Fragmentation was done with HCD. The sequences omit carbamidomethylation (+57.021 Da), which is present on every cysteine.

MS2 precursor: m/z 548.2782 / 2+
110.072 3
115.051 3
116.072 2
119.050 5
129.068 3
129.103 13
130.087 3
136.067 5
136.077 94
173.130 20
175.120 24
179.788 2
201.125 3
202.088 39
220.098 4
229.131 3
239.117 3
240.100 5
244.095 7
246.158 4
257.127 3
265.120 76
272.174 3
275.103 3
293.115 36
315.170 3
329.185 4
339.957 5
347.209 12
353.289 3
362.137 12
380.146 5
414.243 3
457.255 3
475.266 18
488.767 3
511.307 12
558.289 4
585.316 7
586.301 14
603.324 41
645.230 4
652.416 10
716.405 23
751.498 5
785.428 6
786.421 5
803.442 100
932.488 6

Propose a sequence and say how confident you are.
YESIQQTAR, very strong, 99%

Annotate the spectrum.
175.120 -> y1; 246.158 -> y2; 347.209 -> y3; 475.266 -> y4; 603.324 -> y5; 716.405 -> y6; 803.442 -> y7; 932.488 -> y8; 293.115 -> b2; 380.146 -> b3; 229.131 -> y2-17; 457.255 -> y4-18; 585.316 -> y5-18; 586.301 -> y5-17; 785.428 -> y7-18; 786.421 -> y7-17; 275.103 -> b2-18; 362.137 -> b3-18; 265.120 -> a2; 173.130 -> internal SI-28; 201.125 -> internal SI; 257.127 -> internal QQ; 329.185 -> internal SIQ; 136.077 -> Y immonium

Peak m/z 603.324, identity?
m/z 603.324 is y5: the last 5 residues (QQTAR), charge 1+.

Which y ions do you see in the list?
y1, y2, y3, y4, y5, y6, y7 and y8.

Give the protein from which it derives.
Protein phosphatase PTC7 homolog (PPTC7, Q8NI37), residues 246 to 254.

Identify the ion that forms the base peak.
m/z 803.442 corresponds to y7, i.e. the last 7 residues (SIQQTAR), charge 1+.